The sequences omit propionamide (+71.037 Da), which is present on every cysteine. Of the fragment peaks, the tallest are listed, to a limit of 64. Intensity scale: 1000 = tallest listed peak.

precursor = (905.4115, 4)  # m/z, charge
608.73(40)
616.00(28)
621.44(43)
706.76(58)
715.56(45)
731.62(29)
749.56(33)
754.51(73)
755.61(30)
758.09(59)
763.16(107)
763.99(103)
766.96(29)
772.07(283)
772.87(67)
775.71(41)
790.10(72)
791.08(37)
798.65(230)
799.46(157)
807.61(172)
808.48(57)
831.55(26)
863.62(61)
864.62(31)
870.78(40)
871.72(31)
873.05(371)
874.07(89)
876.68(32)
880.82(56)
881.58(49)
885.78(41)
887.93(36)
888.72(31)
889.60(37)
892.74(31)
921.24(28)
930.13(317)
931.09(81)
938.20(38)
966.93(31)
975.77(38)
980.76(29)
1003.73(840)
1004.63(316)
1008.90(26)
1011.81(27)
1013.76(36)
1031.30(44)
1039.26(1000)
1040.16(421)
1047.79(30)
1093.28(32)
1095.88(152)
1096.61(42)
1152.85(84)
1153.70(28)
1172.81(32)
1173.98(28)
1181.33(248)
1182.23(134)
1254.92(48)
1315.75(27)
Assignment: YYHVNADM(ox)TFGNLAFNPDDYHAAVDEVIAAMK
Estimated probability: 0.90
Modifications: oxidation on M8 | Molecular formula: C162H232N40O51S2 | Calculated mass: 3617.6232 Da | Error: -1.7 ppm | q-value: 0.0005 | Precursor neutral mass: 3617.617 Da | Residues the ladder does not order: Y1-F10, G11-N12, P17-K32
Peaks accounted for:
608.73(40) (unknown)
616.00(28) (unknown)
621.44(43) (unknown)
706.76(58) (unknown)
715.56(45) (unknown)
731.62(29) (unknown)
749.56(33) (unknown)
754.51(73) (unknown)
755.61(30) (unknown)
758.09(59) (unknown)
763.16(107) (unknown)
763.99(103) (unknown)
766.96(29) (unknown)
772.07(283) (b13^2)
772.87(67) (unknown)
775.71(41) (unknown)
790.10(72) (unknown)
791.08(37) (unknown)
798.65(230) (unknown)
799.46(157) (unknown)
807.61(172) (b14^2)
808.48(57) (unknown)
831.55(26) (unknown)
863.62(61) (unknown)
864.62(31) (unknown)
870.78(40) (unknown)
871.72(31) (unknown)
873.05(371) (y16^2)
874.07(89) (unknown)
876.68(32) (unknown)
880.82(56) (unknown)
881.58(49) (unknown)
885.78(41) (unknown)
887.93(36) (unknown)
888.72(31) (unknown)
889.60(37) (unknown)
892.74(31) (unknown)
921.24(28) (unknown)
930.13(317) (y17^2)
931.09(81) (unknown)
938.20(38) (unknown)
966.93(31) (unknown)
975.77(38) (unknown)
980.76(29) (unknown)
1003.73(840) (y18^2)
1004.63(316) (unknown)
1008.90(26) (unknown)
1011.81(27) (unknown)
1013.76(36) (unknown)
1031.30(44) (unknown)
1039.26(1000) (y19^2)
1040.16(421) (unknown)
1047.79(30) (unknown)
1093.28(32) (unknown)
1095.88(152) (y20^2)
1096.61(42) (unknown)
1152.85(84) (y21^2 or y31^3)
1153.70(28) (unknown)
1172.81(32) (unknown)
1173.98(28) (unknown)
1181.33(248) (y22^2)
1182.23(134) (unknown)
1254.92(48) (unknown)
1315.75(27) (unknown)

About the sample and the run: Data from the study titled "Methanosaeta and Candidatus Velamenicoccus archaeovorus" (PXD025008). Sample conditions: run type: fraction series; organism: Methanosaeta and Candidatus Velamenicoccus archaeovorus (enrichment culture); material: cells; medium: methanogenic medium with limonene as carbon source; fraction: gel slice 10. Peptides were generated by digestion with trypsin. Setup: LTQ Orbitrap Velos, CID. MS2 resolution: low (0.5 m/z tolerance).